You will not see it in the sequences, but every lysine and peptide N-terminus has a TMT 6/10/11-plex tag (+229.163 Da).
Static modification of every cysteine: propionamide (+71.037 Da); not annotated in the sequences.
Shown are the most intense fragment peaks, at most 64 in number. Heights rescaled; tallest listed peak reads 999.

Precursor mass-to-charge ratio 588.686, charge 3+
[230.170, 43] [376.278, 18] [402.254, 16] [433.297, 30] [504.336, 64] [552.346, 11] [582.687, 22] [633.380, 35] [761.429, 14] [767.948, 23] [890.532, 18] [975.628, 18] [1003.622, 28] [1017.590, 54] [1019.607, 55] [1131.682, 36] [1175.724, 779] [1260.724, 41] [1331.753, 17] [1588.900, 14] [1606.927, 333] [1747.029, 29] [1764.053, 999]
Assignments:
376.278  y1
433.297  y2
504.336  y3
633.380  y4
761.429  y5
402.254  b3(2+)
890.532  b4
1003.622  b5
1131.682  b6
1260.724  b7
1331.753  b8
975.628  a5
582.687  precursor-H2O(3+)
1764.053  precursor
230.170  cleaved tag
Top candidate: SKESLQEAGK
Confidence: 90%
Not ruled out: -
Mods: only the fixed ones
Monoisotopic mass: 1763.0397 Da
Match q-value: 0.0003
Protein: Monocarboxylate transporter 1 (Slc16a1, P53986)
Location: 210-219
Species: Mus musculus
Residues the ladder does not order: S1-E3

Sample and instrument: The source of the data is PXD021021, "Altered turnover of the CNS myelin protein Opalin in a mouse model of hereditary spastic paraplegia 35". Source organism: Mus musculus. Sample details: material: brain myelin; mixed conditions: wild type and FA2H knockout at 6, 13 and 17 months. The protease here was trypsin. Data acquired on LTQ Orbitrap Velos. Fragment peaks have been charge-reduced to 1+ wherever their charge could be determined.